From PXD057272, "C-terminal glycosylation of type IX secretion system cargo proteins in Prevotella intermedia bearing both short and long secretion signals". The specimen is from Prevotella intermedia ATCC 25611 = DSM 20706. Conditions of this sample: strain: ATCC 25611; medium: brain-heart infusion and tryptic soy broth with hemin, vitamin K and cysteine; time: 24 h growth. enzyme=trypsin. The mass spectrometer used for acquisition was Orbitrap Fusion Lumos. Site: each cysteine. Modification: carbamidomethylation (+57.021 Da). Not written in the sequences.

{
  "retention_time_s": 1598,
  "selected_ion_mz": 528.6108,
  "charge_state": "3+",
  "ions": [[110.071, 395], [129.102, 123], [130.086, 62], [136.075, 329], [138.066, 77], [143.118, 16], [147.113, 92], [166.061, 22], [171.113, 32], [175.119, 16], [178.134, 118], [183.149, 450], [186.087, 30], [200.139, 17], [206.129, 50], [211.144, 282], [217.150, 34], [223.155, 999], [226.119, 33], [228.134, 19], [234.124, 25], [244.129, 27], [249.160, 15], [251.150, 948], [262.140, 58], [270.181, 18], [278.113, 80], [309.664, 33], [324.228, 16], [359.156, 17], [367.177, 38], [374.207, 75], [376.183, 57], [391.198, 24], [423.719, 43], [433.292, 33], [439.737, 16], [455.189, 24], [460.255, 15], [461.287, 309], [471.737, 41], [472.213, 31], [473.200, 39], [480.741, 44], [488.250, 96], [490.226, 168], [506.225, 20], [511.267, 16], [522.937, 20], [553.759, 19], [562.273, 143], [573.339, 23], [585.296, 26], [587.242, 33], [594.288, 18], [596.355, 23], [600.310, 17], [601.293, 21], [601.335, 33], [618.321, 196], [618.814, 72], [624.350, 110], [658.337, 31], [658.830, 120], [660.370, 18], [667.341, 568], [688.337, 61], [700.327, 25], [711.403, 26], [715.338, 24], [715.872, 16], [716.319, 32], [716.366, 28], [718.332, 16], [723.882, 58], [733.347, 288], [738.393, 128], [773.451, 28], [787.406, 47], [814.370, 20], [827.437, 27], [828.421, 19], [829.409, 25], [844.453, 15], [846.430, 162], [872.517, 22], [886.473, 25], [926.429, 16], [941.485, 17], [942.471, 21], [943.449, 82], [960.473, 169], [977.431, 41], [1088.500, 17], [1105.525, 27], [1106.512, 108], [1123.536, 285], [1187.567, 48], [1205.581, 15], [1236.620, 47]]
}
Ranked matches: {"HLPIYNLDKNNDK": 0.99}
Error: +0.1 ppm; Share of listed intensity explained: 87%; Bonds covered: 12 of 12; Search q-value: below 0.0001; Precursor neutral mass: 1582.811 Da; Order not fixed by the main ion series: none
Labelled peaks: 110.071 imm. H | 129.102 y1-H2O | 130.086 y1-NH3 | 136.075 imm. Y | 147.113 y1 | 183.149 int(LP-CO) | 200.139 int(NL-CO) | 211.144 int(LP) | 223.155 a2 | 228.134 int(NL) | 244.129 y2-H2O | 251.150 b2 | 262.140 y2 | 278.113 int(YN) | 309.664 y5 2+ | 324.228 int(LPI) | 359.156 y3-NH3 | 367.177 y6 2+ | 374.207 int(PIY) | 376.183 y3 | 391.198 int(IYN) | 423.719 y7 2+ | 433.292 a4 | 461.287 b4 | 471.737 y8-H2O 2+ | 472.213 y4-H2O | 473.200 y4-NH3 | 480.741 y8 2+ | 488.250 int(PIYN) | 490.226 y4 | 506.225 int(YNLD) | 522.937 parent-NH3 3+ | 553.759 y9-NH3 2+ | 562.273 y9 2+ | 596.355 a5 | 600.310 y5-H2O | 601.293 y5-NH3 | 601.335 int(PIYNL) | 618.321 y5 | 618.814 y10 2+ | 624.350 b5 | 658.337 y11-H2O 2+ | 658.830 y11-NH3 2+ | 667.341 y11 2+ | 715.338 y6-H2O | 716.319 y6-NH3 | 716.366 int(PIYNLD) | 723.882 y12 2+ | 733.347 y6 | 738.393 b6 | 828.421 y7-H2O | 829.409 y7-NH3 | 846.430 y7 | 942.471 y8-H2O | 943.449 y8-NH3 | 960.473 y8 | 1105.525 y9-H2O | 1106.512 y9-NH3 | 1123.536 y9 | 1236.620 y10
Looks chimeric with: AVVVGNDNLR, charge 2, m/z 528.79; its peaks: 171.113 b2 | 175.119 y1 | 270.181 b3 | 688.337 y6 | 787.406 y7 | 886.473 y8